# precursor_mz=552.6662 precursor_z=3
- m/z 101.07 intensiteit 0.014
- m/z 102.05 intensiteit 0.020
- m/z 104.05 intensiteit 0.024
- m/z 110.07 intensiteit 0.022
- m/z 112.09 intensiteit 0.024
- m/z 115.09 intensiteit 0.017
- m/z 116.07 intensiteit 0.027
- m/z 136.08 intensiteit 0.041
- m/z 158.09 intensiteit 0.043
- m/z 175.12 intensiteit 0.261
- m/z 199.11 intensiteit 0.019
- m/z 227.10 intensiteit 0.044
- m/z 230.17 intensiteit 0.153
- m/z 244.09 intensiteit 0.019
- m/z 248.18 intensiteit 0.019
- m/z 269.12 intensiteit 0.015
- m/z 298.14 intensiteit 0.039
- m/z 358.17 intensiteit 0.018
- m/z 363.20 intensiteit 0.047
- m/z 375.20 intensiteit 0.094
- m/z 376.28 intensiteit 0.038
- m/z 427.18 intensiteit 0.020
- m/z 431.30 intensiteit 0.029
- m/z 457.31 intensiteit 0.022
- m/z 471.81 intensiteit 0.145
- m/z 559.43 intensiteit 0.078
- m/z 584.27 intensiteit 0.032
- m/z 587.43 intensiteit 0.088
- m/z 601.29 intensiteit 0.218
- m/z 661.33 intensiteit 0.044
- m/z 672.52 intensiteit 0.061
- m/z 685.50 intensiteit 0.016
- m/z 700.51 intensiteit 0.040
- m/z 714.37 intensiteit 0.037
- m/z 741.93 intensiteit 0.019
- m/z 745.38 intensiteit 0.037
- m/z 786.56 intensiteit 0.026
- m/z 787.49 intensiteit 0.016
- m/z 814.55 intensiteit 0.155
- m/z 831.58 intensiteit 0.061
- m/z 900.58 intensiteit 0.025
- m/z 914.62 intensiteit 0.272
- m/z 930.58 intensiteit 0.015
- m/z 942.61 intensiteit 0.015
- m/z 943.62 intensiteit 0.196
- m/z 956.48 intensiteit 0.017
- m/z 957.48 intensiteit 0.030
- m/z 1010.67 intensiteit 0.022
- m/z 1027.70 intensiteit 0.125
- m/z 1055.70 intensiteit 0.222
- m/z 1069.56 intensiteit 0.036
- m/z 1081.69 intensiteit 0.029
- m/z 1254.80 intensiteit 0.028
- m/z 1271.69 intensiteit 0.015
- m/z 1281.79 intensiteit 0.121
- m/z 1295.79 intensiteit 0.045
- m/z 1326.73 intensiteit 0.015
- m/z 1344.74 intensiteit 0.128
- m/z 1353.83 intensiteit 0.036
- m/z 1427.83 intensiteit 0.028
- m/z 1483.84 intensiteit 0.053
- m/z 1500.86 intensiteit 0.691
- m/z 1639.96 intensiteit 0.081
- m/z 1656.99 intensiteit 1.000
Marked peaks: 175.12 y1, 375.20 y3, 601.29 y5, 714.37 y6, 956.48 y8, 1069.56 y9, 587.43 b1, 700.51 b2, 814.55 b3, 942.61 b4, 471.81 b4(2+), 1055.70 b5, 1281.79 b7, 158.09 y1-17, 358.17 y3-17, 584.27 y5-17, 559.43 a1, 672.52 a2, 786.56 a3, 914.62 a4, 1027.70 a5, 298.14 int(PEA), 427.18 int(PEAE), 101.07 Q immonium, 102.05 E immonium, 112.09 R-17 immonium, 230.17 cleaved tag
Peptide: [TMT6plex]-K[TMT6plex]INQLPEAER
Estimated confidence: 99%
Alternatives: n/a
PTMs: a TMT 6/10/11-plex tag on the N-terminus and a TMT 6/10/11-plex tag on K1; Molecular formula: C67[13C]8H128N18[15N]2O21; Calculated mass: 1654.9772 Da; Matched intensity: 44%; Protein match: Transmembrane protein 126A (TMEM126A, Q9H061); Location: 20-29; Neutral mass: 1654.977 Da; Residues whose order the peaks leave open: P6-E7, A8-E9

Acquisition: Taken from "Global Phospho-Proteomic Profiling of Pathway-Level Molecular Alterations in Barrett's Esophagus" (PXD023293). Sample origin: Homo sapiens. Conditions of this sample: material: esophageal biopsy; multiplexed: Barrett's esophagus, paired adjacent normal and non-Barrett's control biopsies. Protein cleavage by trypsin. Mass spectrometer: Q Exactive HF-X. Fragments with a clear isotope pattern were recalculated as singly charged ions.